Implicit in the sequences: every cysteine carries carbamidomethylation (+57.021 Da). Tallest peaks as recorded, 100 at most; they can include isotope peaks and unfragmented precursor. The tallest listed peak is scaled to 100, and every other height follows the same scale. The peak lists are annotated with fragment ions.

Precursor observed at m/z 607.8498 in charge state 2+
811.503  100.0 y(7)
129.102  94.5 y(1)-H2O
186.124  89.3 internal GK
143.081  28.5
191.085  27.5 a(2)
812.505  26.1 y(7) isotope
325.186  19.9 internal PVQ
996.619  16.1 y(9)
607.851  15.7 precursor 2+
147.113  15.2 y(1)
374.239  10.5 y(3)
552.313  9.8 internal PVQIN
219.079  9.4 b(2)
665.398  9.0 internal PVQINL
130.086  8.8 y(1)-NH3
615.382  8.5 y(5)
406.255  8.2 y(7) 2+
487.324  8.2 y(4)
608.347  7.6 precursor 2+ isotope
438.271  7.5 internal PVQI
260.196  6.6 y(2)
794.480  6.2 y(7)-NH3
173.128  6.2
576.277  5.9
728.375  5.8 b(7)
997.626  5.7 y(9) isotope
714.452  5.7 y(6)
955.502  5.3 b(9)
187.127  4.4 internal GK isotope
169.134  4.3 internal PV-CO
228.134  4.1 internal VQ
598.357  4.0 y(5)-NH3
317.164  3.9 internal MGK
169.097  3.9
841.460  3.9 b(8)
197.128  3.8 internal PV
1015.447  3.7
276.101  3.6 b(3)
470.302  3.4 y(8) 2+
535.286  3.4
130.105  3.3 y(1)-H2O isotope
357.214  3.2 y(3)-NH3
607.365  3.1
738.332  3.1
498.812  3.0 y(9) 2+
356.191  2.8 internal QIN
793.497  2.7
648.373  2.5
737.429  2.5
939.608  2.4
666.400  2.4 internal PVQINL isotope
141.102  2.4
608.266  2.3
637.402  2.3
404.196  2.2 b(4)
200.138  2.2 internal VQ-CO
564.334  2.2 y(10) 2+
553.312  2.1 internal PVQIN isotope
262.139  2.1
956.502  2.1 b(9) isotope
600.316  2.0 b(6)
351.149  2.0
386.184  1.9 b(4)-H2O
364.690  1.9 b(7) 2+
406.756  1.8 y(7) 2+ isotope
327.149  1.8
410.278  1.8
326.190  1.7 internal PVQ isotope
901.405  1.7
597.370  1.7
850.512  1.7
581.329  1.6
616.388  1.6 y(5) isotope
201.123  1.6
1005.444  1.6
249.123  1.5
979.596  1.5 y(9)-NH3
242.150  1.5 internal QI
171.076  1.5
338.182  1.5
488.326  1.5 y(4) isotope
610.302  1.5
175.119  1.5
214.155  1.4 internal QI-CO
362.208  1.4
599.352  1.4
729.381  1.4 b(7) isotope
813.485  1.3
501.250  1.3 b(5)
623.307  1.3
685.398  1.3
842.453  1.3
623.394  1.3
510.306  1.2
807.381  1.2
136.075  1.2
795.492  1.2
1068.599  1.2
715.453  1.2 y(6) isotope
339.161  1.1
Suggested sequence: SMGKPVQINLK (0.99)
PTMs: none; Chemical formula: C53H95N15O15S; Intensity explained: 84%; Cleavages seen: 10 of 10; Cleavage: one end was not made by the enzyme; Stretches of unproven order: none

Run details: Experimental condition: organism: Metallosphaera javensis; material: whole cells; treatment: none (host monoculture). The proteins were cleaved with trypsin. The instrument was Orbitrap Exploris 480, and the fragmentation method was HCD.